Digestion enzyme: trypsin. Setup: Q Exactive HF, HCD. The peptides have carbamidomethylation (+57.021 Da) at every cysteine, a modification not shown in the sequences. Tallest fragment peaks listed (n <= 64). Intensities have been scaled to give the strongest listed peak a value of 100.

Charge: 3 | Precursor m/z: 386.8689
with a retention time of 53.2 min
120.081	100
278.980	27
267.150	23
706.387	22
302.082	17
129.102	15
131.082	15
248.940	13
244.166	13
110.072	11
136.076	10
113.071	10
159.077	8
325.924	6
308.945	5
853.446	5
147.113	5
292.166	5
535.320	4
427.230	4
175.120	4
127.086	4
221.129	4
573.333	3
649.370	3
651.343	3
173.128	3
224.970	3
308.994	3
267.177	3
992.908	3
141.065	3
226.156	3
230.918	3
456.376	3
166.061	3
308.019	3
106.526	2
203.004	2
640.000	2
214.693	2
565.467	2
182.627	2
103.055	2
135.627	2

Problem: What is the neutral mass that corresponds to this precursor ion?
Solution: Computed: 1157.585 Da. Method: (m/z − 1.00728) × 3.

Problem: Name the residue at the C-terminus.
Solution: That is lysine (K).

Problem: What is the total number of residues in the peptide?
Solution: 10 residues long.

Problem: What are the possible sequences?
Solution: GTFFGNYKPK
Conf.: 99%

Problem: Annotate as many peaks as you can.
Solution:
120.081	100 [immonium F]
278.980	27 [unassigned]
267.150	23 [unassigned]
706.387	22 [y_6]
302.082	17 [unassigned]
129.102	15 [y_1-H2O]
131.082	15 [a_2]
248.940	13 [unassigned]
244.166	13 [y_2]
110.072	11 [unassigned]
136.076	10 [immonium Y]
113.071	10 [unassigned]
159.077	8 [b_2]
325.924	6 [unassigned]
308.945	5 [unassigned]
853.446	5 [y_7]
147.113	5 [y_1]
292.166	5 [int(YK)]
535.320	4 [y_4]
427.230	4 [y_7(2+)]
175.120	4 [unassigned]
127.086	4 [unassigned]
221.129	4 [unassigned]
573.333	3 [unassigned]
649.370	3 [y_5]
651.343	3 [unassigned]
173.128	3 [unassigned]
224.970	3 [unassigned]
308.994	3 [unassigned]
267.177	3 [unassigned]
992.908	3 [unassigned]
141.065	3 [b_2-H2O]
226.156	3 [y_2-H2O]
230.918	3 [unassigned]
456.376	3 [unassigned]
166.061	3 [unassigned]
308.019	3 [unassigned]
106.526	2 [unassigned]
203.004	2 [unassigned]
640.000	2 [unassigned]
214.693	2 [unassigned]
565.467	2 [unassigned]
182.627	2 [unassigned]
103.055	2 [unassigned]
135.627	2 [unassigned]

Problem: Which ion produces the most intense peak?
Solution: m/z 120.081: immonium F, the immonium ion of phenylalanine.

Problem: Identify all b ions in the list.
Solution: b2.

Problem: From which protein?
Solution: Alcohol dehydrogenase class-P (ADH1, P06525), residues 319 to 328 (not unique: other genes encoding it, 3).

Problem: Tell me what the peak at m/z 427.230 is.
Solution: For m/z 427.230, the assignment is y_7(2+): the last 7 residues (FGNYKPK), charge 2+.